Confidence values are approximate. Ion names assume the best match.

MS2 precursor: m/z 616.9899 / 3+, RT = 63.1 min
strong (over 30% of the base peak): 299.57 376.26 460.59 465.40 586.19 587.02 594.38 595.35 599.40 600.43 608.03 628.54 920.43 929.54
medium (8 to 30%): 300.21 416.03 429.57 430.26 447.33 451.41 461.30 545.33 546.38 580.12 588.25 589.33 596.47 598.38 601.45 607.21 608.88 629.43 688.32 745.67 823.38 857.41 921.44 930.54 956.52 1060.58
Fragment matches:
m/z 594.38: y5+
m/z 823.38: y8+ +GGN[Deamidated]
m/z 920.43: y9+ +P
m/z 460.59: y9++
m/z 598.38: b3+ +[TMT6plex]-RPD
m/z 299.57: b3++
m/z 929.54: b6+ +FIA
m/z 465.40: b6++
m/z 628.54: b10++
m/z 745.67: b12++ +AY
m/z 921.44: y9+ isotope
m/z 930.54: b6+ isotope
Rank 1: [TMT6plex]-RPDFIAPGGN[Deamidated]AYGQR (likely)
Precursor neutral mass: 1847.948 Da

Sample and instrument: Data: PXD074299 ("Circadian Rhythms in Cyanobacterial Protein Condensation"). Material from Synechococcus elongatus PCC 7942 = FACHB-805 was analysed. Sample conditions: strain: PCC 7942; time: dawn; extract: insoluble pellet fraction. The peptides come from proteins digested with trypsin. Mass spectrometer Orbitrap Fusion Lumos, fragmentation CID. Expect fragment mass errors of up to 0.5 m/z.